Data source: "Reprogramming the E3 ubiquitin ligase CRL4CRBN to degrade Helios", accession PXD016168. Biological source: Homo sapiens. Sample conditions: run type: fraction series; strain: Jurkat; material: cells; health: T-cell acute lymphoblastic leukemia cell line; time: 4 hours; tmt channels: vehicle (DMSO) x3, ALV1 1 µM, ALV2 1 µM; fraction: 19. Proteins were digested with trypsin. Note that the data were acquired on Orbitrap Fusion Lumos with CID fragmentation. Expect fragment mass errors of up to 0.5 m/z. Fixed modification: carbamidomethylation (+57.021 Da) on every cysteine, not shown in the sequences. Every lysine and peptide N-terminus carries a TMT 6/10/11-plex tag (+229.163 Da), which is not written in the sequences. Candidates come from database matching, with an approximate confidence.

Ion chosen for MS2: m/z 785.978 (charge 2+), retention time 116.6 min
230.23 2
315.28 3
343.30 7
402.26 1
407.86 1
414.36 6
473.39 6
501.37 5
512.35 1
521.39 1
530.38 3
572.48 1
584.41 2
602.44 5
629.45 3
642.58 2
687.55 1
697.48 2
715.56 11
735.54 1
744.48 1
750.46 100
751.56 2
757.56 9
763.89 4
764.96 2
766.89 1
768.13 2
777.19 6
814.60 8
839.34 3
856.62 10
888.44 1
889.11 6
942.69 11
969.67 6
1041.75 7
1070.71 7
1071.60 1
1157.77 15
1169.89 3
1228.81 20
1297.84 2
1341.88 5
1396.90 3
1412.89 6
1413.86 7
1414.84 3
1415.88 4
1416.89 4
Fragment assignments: 530.38 [y4], 629.45 [y5 +V], 757.56 [y6 +Q], 856.62 [y7 +V], 969.67 [y8 +L], 1070.71 [y9 +T], 1157.77 [y10 +S], 1228.81 [y11 +A], 343.30 [b1 +L], 414.36 [b2 +A], 501.37 [b3 +S], 602.44 [b4 +T], 715.56 [b5 +L], 814.60 [b6 +V], 942.69 [b7 +Q], 1041.75 [b8 +V], 1169.89 [b9 +Q], 1297.84 [b10 +Q], 1396.90 [b11 +V], 512.35 [y4-H2O], 584.41 [b4-H2O], 697.48 [b5-H2O], 315.28 [a1], 473.39 [a3], 777.19 [prec-H2O²⁺], 1071.60 [y9 13C]
Candidates:
- LASTLVQVQQVR: almost certain
Formula: C66[13C]4H124N19[15N]O20 | Intensity explained: 50% | Cleavages seen: 11 of 11 | From protein: Rho GTPase-activating protein 30 (ARHGAP30, Q7Z6I6) | Protein positions: 924-935 | Organism: Homo sapiens | Residues whose order the peaks leave open: none